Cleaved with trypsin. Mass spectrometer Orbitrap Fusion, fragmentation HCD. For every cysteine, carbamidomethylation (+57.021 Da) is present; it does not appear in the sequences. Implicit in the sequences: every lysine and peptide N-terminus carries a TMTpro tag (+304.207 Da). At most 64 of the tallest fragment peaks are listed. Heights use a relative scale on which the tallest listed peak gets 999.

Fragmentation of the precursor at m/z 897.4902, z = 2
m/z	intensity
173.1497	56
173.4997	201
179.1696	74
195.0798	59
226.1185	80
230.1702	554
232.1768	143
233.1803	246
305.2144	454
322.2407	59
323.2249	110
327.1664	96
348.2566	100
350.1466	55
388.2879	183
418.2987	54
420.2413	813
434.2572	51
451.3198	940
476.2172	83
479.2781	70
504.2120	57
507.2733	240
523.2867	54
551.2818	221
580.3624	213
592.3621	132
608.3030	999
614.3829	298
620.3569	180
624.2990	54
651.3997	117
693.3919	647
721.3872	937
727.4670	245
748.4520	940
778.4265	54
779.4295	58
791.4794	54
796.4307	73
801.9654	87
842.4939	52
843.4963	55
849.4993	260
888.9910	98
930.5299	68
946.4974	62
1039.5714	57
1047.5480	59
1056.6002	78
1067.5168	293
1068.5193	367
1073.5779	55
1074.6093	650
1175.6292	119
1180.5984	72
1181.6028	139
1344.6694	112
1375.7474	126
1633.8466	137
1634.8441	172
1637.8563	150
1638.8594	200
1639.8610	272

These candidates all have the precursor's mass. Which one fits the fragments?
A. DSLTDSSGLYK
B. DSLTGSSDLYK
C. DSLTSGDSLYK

The answer is B.

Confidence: 99%
Peak labels:
mz,ion
451.3198,y1
420.2413,b1
305.2144,cleaved tag
1068.5193,b8 M+1
614.3829,y2
1067.5168,b8
727.4670,y3
507.2733,b2
620.3569,b3
592.3621,a3
1180.5984,b9
479.2781,a2
843.4963,y4 M+1
1073.5779,y7
778.4265,b5
842.4939,y4